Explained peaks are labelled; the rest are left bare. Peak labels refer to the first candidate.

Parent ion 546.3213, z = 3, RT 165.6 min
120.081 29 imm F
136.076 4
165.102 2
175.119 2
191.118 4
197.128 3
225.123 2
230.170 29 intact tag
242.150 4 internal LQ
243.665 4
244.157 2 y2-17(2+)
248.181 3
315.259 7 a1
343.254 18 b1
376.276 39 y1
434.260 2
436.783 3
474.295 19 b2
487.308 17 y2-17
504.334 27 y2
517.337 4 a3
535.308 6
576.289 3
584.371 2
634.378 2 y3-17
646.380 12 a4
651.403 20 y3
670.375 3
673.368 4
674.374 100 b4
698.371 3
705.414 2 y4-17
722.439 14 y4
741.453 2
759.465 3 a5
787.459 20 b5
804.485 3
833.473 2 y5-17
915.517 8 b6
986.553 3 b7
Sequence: [TMT6plex]-IMAELQAFQK[TMT6plex]
Est. probability: 99%
Formula: C69[13C]8H127N15[15N]2O19S
Calculated mass: 1635.9424 Da
Precursor mass error: -0.2 ppm
Intensity explained: 87%
Protein match: Sickle tail protein homolog (KIAA1217, Q5T5P2)
Residues: 1133-1142
Order not shown by the fragments: A3-E4

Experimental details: Species of origin: Homo sapiens. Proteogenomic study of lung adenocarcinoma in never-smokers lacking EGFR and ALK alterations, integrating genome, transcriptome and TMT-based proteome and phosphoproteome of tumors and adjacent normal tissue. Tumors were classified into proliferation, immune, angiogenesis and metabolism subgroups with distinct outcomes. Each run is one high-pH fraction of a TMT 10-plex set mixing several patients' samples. Sample details: material: lung tissue; clinical group: never-smoker lung adenocarcinoma without EGFR or ALK alteration; extract: tryptic peptides, high-pH reversed-phase fraction, global proteome; fraction: 19. Proteolysis was carried out with trypsin. Fragmentation was carried out by HCD, with Q Exactive as the instrument.